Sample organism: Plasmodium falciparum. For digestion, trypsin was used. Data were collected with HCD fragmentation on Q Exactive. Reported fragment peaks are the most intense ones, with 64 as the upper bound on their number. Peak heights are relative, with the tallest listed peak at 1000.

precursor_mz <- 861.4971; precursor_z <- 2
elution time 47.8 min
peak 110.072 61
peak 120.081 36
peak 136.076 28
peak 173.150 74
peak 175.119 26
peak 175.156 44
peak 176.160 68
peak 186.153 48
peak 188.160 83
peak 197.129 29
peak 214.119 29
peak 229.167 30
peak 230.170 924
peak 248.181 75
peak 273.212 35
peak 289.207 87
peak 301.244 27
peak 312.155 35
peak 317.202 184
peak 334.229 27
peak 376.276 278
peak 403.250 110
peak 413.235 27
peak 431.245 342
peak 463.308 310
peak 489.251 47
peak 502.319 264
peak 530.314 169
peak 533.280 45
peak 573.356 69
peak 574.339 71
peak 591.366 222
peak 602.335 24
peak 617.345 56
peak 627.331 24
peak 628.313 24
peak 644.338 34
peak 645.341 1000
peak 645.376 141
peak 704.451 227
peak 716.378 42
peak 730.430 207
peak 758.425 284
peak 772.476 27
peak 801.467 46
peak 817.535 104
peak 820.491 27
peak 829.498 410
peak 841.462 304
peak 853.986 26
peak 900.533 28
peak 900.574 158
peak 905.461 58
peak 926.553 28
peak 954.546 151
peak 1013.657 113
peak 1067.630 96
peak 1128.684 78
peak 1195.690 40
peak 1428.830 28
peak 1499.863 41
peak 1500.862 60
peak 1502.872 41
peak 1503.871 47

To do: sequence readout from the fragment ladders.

In neutral form, the 2+ precursor at m/z 861.4971 has a mass of 1720.980 Da.

Reading the y ions from the C-terminus, with water plus a proton (19.018) as the start:
y1 376.276: +357.258 = K(+229.16)
y2 463.308: +87.032 = S
y3 591.366: +128.058 = Q
y4 704.451: +113.085 = L/I
y5 817.535: +113.084 = L/I
MH+ - last y ion: 904.45 = a gap, left open

b ladder, read from the N-terminal end, beginning with a proton (1.007):
b1 317.202: +316.195 = S with the terminal +229.16
b2 431.245: +114.043 = N
b3 530.314: +99.069 = V
b4 645.341: +115.027 = D
b5 758.425: +113.084 = L/I
b6 905.461: +147.036 = M(+15.99)

The match is the peptide [+229.1629]-SNVDIM[+15.9949]ILQSK[+229.1629]. Its calculated mass is 1720.980 Da. The mass differences alone cannot distinguish L from I.

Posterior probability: 99%
Peak assignments:
214.119,internal-NV
230.170,intact tag
289.207,a1
317.202,b1
376.276,y1
403.250,a2
413.235,b2-H2O
431.245,b2
463.308,y2
502.319,a3
530.314,b3
573.356,y3-H2O
574.339,y3-NH3
591.366,y3
617.345,a4
627.331,b4-H2O
628.313,b4-NH3
645.341,b4
704.451,y4
730.430,a5
758.425,b5
817.535,y5
829.498,parent-CH4SO++
841.462,b6-CH4SO
900.574,y6-CH4SO
905.461,b6
954.546,b7-CH4SO
1013.657,y7-CH4SO
1067.630,b8-CH4SO
1128.684,y8-CH4SO
1195.690,b9-CH4SO